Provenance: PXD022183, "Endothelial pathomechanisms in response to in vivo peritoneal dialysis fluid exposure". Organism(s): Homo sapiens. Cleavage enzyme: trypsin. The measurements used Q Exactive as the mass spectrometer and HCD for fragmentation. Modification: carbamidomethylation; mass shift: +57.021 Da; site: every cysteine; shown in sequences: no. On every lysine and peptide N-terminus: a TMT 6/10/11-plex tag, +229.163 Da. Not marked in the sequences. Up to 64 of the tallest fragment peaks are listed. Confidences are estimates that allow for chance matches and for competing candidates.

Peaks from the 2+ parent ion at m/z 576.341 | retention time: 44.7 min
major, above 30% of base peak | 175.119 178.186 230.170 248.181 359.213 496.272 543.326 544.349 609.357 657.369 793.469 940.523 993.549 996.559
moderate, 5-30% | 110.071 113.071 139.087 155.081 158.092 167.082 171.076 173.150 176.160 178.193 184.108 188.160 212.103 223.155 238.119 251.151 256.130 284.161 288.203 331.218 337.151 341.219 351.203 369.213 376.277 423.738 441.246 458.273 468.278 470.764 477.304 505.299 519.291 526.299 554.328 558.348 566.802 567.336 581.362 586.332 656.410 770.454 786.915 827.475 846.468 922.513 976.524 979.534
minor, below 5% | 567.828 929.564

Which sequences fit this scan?
EHIPGTLR (confidence 98%)

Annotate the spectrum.
b2	496.272
b3	609.357
y1	175.119
y5	543.326
tag ion	230.170
b1	359.213
y7	793.469
y5-NH3	526.299
a3	581.362
immonium H	110.071
a2	468.278
a1	331.218
y6	656.410
y1-NH3	158.092
internal-PGT	256.130
parent-H2O 2+	567.336
internal-PGT-H2O	238.119
b6-H2O 2+	423.738
b6-H2O	846.468
y2	288.203
internal-IPGT	369.213
parent-NH3 2+	567.828

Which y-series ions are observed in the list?
y1, y2, y5, y6 and y7.

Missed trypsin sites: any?
No, none.

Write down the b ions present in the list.
b1, b2 and b3.

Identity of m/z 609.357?
The signal at m/z 609.357 corresponds to b3, namely the first 3 residues (EHI), charge 1+.